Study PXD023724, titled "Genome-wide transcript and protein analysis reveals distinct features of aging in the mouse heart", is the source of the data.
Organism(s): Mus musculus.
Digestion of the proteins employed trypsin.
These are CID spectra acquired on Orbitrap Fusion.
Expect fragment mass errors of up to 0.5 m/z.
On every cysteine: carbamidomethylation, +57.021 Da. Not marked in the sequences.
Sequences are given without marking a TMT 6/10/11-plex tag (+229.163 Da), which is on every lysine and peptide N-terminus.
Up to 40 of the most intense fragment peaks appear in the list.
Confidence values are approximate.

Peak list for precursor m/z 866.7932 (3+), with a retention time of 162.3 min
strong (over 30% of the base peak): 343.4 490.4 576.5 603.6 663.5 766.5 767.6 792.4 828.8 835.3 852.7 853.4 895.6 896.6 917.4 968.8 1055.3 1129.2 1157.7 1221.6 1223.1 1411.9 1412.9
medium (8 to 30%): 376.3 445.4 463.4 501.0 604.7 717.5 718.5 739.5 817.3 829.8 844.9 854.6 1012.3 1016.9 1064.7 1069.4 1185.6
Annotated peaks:
mz,ion
376.3,y1 +K
463.4,y2 +S
576.5,y3 +I
663.5,y4 +S
792.4,y5 +E
852.7,y14(2+)
917.4,y15(2+) +E
1055.3,y17(2+) +LY
343.4,b1 +L
490.4,b2 +F
603.6,b3 +L
766.5,b4 +Y
895.6,b5 +E
1221.6,b9
968.8,b15(2+)
1012.3,b16(2+) +S
445.4,y2-H2O
604.7,b3 iso1
896.6,b5 iso1
Candidate sequences:
1. LFLYEPAGTETFSVESISK with a sodium ion in place of a proton (+21.982 Da) (unlocalised), 90%
Observed mass: 2597.358 Da